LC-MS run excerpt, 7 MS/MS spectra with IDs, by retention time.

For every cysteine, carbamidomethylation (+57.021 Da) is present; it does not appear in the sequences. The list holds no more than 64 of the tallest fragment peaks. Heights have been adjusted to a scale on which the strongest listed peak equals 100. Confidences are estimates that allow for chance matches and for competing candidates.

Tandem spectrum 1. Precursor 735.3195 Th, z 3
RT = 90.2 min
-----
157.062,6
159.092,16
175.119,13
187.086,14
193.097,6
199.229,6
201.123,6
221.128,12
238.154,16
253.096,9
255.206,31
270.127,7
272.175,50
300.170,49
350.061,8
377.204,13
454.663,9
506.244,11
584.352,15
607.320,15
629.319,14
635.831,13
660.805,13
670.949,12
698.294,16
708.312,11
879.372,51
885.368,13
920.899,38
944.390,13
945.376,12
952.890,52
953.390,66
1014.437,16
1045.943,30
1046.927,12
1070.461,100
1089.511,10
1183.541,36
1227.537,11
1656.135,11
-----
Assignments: 159.092 imm W; 272.175 a2; 300.170 b2; 377.204 y3; 506.244 y4; 660.805 y12++; 879.372 y15++; 952.890 y16++; 953.390 y16++ M+1; 1070.461 y10; 1183.541 y11
Proposed peptide: IWM[Oxidation]YNCHIGGSFSEETEK
Posterior probability: 90%
Mods: oxidation on M3
Chemical formula: C96H138N24O32S2
Error: +0.7 ppm
Stretches of unproven order: I1-W2, Y4-C6, G9-E14, T16-K18

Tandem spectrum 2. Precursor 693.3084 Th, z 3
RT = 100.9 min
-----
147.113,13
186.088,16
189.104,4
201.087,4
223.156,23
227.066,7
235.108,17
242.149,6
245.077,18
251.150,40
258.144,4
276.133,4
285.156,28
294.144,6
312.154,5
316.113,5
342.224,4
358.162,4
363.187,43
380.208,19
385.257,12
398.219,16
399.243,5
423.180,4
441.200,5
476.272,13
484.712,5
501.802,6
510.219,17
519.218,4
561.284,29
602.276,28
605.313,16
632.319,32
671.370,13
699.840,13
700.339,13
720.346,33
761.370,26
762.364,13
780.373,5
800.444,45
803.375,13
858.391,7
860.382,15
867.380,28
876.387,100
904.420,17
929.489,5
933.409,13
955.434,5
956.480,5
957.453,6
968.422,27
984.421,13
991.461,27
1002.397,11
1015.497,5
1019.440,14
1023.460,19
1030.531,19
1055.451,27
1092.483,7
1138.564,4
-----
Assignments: 147.113 y1; 201.087 internal AE; 223.156 a2; 227.066 internal ED-H2O; 235.108 internal YA; 245.077 internal ED; 251.150 b2; 258.144 y2-H2O; 316.113 internal AED; 358.162 internal DEI; 363.187 y3; 380.208 b3-H2O; 398.219 b3; 476.272 y4; 484.712 y8++; 519.218 y9-H2O++; 561.284 b4; 605.313 y5; 632.319 b5; 720.346 y6; 761.370 b6; 803.375 y7-CH4SO; 858.391 b7-H2O; 867.380 y7; 876.387 b7; 904.420 y8-CH4SO; 968.422 y8; 991.461 y9-CH4SO; 1023.460 b8; 1055.451 y9; 1092.483 b9-H2O
Proposed peptide: HLFYAEDFSTM[Oxidation]DEISEK
Posterior probability: 99%
Mods: oxidation on M11
Chemical formula: C92H132N20O33S
Error: +2.3 ppm
Stretches of unproven order: H1-L2, S15-E16

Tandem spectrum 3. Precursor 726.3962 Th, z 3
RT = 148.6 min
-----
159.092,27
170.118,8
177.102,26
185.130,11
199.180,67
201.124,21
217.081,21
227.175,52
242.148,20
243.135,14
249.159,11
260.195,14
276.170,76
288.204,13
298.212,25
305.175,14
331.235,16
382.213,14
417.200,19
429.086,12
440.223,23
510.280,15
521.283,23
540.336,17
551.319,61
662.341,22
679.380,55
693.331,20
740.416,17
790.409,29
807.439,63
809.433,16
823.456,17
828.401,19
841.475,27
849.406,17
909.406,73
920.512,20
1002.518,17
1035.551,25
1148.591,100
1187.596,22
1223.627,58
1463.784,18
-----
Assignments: 185.130 internal LA; 199.180 a2; 201.124 internal LS; 217.081 internal TD; 227.175 b2; 242.148 internal LQ; 243.135 internal LE; 260.195 y2; 298.212 b3; 331.235 y3; 417.200 internal LSTD; 540.336 b5; 551.319 y5; 662.341 y6-NH3; 679.380 y6; 740.416 b7; 790.409 y7-NH3; 807.439 y7; 823.456 b8-H2O; 841.475 b8; 920.512 y8; 1035.551 y9; 1223.627 y11
Proposed peptide: LLALEEATLSTDLQQGYALK
Posterior probability: 99%
Mods: none
Chemical formula: C97H161N23O33
Error: +1.9 ppm
Stretches of unproven order: L4-E5, E6-A7, S10-T11, G16-Y17, L19-K20

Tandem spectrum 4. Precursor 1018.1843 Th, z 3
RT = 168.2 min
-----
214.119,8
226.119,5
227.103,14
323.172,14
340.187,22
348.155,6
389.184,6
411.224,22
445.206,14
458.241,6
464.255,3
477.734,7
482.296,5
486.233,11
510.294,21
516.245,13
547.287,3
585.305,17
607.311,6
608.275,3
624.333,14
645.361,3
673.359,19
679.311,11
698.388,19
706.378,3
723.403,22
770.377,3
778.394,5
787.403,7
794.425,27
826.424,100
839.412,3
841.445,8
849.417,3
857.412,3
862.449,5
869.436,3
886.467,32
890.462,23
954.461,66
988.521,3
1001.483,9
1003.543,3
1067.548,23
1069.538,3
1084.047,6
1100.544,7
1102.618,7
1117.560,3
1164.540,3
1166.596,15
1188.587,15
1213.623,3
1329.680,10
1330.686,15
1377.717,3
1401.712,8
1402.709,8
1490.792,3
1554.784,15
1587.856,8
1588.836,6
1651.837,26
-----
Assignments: 214.119 b2; 226.119 internal PQ; 227.103 internal PE; 323.172 internal PPQ; 340.187 internal PEI; 348.155 internal AFE; 389.184 internal PQY; 411.224 internal PEIA; 445.206 internal PAFE; 464.255 y4; 477.734 y8++; 486.233 internal PPQY; 510.294 internal PEIAV; 516.245 internal PAFEA; 585.305 internal PPQYV; 607.311 b6-NH3; 624.333 b6; 673.359 internal PEIAVY; 698.388 internal PPQYVL; 706.378 b7-NH3; 723.403 b7; 794.425 y14-CH4SO++; 826.424 y14++; 857.412 y7; 869.436 b8-NH3; 886.467 b8; 890.462 y8-CH4SO; 954.461 y8; 1003.543 y9-CH4SO; 1067.548 y9; 1084.047 y19++; 1102.618 y10-CH4SO; 1166.596 y10; 1329.680 y11; 1330.686 b12; 1401.712 b13; 1402.709 b13 M+1; 1490.792 y13-CH4SO; 1554.784 y13; 1651.837 y14
Proposed peptide: NVPEIAVYPAFEAPPQYVLPTYEM[Oxidation]AVK
Posterior probability: 99%
Mods: oxidation on M24
Chemical formula: C144H214N30O41S
Error: +0.2 ppm
Stretches of unproven order: N1-V2, P3-A6, P9-E12, P15-Q16, T21-E23, M24-K27

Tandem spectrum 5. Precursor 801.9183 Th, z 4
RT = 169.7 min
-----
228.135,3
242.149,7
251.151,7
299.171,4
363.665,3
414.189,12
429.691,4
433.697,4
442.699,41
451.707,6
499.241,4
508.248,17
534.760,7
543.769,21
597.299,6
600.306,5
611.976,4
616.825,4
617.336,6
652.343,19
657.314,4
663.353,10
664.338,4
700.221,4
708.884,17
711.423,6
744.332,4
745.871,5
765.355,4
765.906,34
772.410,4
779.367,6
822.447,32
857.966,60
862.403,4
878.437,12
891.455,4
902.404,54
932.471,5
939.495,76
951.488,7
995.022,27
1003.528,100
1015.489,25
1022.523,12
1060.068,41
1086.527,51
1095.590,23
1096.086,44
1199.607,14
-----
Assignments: 228.135 internal LN; 242.149 internal IQ; 251.151 b2; 299.171 internal ALN; 363.665 b7-H2O++; 414.189 b8-H2O++; 442.699 b9-H2O++; 451.707 b9++; 499.241 b10-H2O++; 508.248 b10++; 534.760 b11-H2O++; 543.769 b11++; 597.299 b6; 600.306 b12++; 616.825 y11++; 652.343 y12++; 664.338 b13++; 708.884 y13++; 744.332 b7; 745.871 b14++; 765.906 y14++; 822.447 y15++; 857.966 y16++; 902.404 b9; 939.495 y17++; 951.488 b18++; 995.022 y18-NH3++; 1003.528 y18++; 1015.489 b10; 1022.523 b11-CH4SO; 1060.068 y19++; 1086.527 b11; 1095.590 y20++; 1096.086 y20++ M+1; 1199.607 b12
Proposed peptide: HLSTGTM[Oxidation]TGLAIQYALNIAFSEAEGARPLR
Posterior probability: 90%
Mods: oxidation on M7
Chemical formula: C140H226N40O44S
Error: +1.4 ppm
Stretches of unproven order: H1-L2, S3-T6, T8-G9, F20-R30

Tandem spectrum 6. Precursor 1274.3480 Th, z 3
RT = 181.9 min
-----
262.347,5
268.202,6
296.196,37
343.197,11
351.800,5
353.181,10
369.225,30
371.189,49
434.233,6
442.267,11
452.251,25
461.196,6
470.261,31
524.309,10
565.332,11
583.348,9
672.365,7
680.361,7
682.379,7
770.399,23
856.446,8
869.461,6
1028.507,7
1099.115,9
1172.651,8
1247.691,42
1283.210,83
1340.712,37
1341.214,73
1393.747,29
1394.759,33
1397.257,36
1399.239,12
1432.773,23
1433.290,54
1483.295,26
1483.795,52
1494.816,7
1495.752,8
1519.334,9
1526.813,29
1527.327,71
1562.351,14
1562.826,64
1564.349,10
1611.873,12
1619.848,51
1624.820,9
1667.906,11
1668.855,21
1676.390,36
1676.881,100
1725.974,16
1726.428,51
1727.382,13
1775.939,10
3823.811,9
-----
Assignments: 296.196 internal PVV; 343.197 a4; 353.181 b4-H2O; 369.225 y3; 371.189 b4; 442.267 a5; 452.251 b5-H2O; 470.261 b5; 524.309 internal PVVID; 565.332 b6-H2O; 583.348 b6; 680.361 b7-H2O; 770.399 y6; 856.446 b9; 869.461 y7; 1028.507 b11; 1247.691 y22++; 1283.210 y23++; 1340.712 y24++; 1341.214 y24++ M+1; 1393.747 y12; 1394.759 y12 M+1; 1397.257 y25++; 1432.773 y26++; 1483.295 y27++; 1483.795 y27++ M+1; 1494.816 y13; 1526.813 y28++; 1527.327 y28++ M+1; 1562.351 y29++; 1619.848 y30++; 1667.906 y31-NH3++; 1676.390 y31++; 1676.881 y31++ M+1
Proposed peptide: SSPVVIDASTAIDAPSNLRFLATTPNSLLVSWQPPR
Posterior probability: 90%
Mods: none
Chemical formula: C171H274N46O53
Error: +1.6 ppm
Stretches of unproven order: S1-V4, P15-T23, P25-L29, S31-Q33, P34-R36

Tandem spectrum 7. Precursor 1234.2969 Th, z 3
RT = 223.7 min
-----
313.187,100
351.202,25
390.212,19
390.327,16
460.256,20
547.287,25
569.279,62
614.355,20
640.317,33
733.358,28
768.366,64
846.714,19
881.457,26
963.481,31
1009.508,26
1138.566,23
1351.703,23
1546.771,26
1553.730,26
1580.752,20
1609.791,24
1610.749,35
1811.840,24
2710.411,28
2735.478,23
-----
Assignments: 313.187 b3; 351.202 y3; 460.256 b4; 547.287 b5; 569.279 y5; 640.317 y6; 768.366 y7; 881.457 y8; 963.481 b9; 1009.508 y9; 1609.791 y15; 1811.840 y17
Proposed peptide: NVVFSPYGVASVLAMLQLTTGGETQQQIQAAM[Oxidation]GFK
Posterior probability: 90%
Mods: oxidation on M32
Chemical formula: C164H262N42O51S2
Error: +1.3 ppm
Stretches of unproven order: N1-V3, P6-V9, A10-L18, G21-Q26, A31-M32, G33-K35

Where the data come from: The origin of the sample is Homo sapiens. Experimental condition: strain: SKOV3; material: exosomes from cell culture; health: epithelial ovarian cancer; method: Q Exactive LC-MS/MS. The protease here was trypsin. Fragmentation = HCD.